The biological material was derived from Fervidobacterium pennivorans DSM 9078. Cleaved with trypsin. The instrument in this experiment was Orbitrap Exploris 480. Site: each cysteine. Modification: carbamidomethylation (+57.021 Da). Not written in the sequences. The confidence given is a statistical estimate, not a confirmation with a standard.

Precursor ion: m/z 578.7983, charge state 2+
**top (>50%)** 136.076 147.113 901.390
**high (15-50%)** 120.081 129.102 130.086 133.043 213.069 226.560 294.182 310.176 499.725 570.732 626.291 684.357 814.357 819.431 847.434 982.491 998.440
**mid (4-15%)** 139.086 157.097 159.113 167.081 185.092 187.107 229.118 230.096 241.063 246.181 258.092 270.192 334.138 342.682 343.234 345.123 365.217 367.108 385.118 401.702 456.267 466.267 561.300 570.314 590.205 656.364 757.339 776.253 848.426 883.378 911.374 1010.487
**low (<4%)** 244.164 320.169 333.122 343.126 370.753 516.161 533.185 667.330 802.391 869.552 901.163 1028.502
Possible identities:
  RLWNNYYK (confidence 0.98)
PTMs: none
Elemental formula: C55H77N15O13
Calculated mass: 1155.5825 Da
Explained intensity: 38%
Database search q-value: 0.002
From protein: Leucine--tRNA ligase (leuS, H9U9L7)
Protein positions: 631-638
Order not shown by the fragments: R1-L2
Ions assigned:
147.113,y1 +K
310.176,y2 +Y
270.192,b2 +RL
456.267,b3 +W
570.314,b4 +N
684.357,b5 +N
342.682,b5^2+
1010.487,b7 +YY
129.102,y1-H2O
130.086,y1-NH3
667.330,b5-NH3
656.364,a5
982.491,a7
136.076,imm. Y
Probably co-isolated: CPSGMCTAFK, 2+, precursor 579.74. Ions: b2 258.092, y2 294.182, b3 345.123, y3 365.217, y4 466.267, b5 533.185, y5 626.291, y6 757.339, y7 814.357, y8 901.390, y9 998.440